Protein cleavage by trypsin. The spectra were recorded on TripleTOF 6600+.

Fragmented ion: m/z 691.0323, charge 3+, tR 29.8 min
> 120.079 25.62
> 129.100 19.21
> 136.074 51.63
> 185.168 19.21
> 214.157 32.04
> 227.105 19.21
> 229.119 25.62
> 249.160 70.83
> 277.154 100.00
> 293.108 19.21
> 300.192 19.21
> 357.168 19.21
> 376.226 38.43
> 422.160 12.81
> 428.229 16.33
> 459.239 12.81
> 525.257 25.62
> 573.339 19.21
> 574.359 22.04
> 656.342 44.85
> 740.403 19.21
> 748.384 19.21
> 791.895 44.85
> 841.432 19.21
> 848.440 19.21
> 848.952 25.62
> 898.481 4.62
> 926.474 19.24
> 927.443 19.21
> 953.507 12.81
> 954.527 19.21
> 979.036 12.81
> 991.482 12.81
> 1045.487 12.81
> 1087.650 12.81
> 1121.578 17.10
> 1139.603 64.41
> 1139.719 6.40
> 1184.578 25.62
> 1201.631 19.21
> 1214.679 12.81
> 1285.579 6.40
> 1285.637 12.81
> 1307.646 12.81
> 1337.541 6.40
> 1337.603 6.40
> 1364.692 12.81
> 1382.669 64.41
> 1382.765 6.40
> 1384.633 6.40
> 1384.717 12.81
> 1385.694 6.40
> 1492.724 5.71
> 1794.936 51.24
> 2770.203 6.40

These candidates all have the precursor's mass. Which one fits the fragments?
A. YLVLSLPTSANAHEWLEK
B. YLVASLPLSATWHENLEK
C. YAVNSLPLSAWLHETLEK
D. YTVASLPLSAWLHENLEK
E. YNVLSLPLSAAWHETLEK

A. b and y ions matched in the spectrum: 12 for A, 6 for B, 2 for C, 3 for D and 2 for E.

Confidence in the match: near certain, 99%
Fragment ions:
immonium Y	136.074
a2	249.160
b2	277.154
internal VLS	300.192
b3	376.226
y13++	748.384
y14++	791.895
y6	841.432
y15++	848.440
b16++	898.481
y17++	954.527
y10	1184.578
y11	1285.637
y12-H2O	1364.692
y12	1382.669
y16	1794.936